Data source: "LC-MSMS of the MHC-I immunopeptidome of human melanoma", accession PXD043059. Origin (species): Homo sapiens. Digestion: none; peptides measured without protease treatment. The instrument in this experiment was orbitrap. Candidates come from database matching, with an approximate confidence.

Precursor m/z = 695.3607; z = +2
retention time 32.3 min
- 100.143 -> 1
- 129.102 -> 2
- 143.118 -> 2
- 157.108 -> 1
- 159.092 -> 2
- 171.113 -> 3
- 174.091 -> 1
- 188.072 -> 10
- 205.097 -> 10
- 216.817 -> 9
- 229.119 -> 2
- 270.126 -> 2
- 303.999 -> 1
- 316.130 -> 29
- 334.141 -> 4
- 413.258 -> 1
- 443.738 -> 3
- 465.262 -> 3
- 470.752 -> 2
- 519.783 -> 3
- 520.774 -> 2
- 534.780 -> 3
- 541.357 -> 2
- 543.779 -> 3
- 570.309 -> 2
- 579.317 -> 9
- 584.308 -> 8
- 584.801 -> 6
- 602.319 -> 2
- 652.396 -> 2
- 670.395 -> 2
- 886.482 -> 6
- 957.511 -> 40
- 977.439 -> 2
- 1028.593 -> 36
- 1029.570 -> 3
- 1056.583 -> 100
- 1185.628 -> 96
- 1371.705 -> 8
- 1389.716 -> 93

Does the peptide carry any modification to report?
No, nothing to report.

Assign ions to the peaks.
| m/z | ion |
|---|---|
| 205.10 | y1 +W |
| 334.14 | y2 +E |
| 977.44 | y8 |
| 413.26 | b3 +RQK |
| 541.36 | b4 +K |
| 670.40 | b5 +E |
| 886.48 | b7 +SE |
| 443.74 | b7²⁺ |
| 957.51 | b8 +A |
| 1056.58 | b9 +V |
| 1185.63 | b10 +E |
| 316.13 | y2-H2O |
| 652.40 | b5-H2O |
| 470.75 | b8-NH3²⁺ |
| 519.78 | b9-H2O²⁺ |
| 584.31 | b10-H2O²⁺ |
| 584.80 | b10-NH3²⁺ |
| 1389.72 | prec |
| 143.12 | internal AV-CO |
| 171.11 | internal AV |
| 229.12 | internal VE |
| 159.09 | imm. W |

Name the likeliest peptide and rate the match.
RQKKESEAVEW
P(correct): 99%

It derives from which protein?
Moesin (MSN, P26038), residues 435 to 445.

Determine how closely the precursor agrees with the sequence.
The error is +1.5 ppm relative to the theoretical m/z of 695.3597.

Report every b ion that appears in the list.
b3, b4, b5, b7, b8, b9 and b10.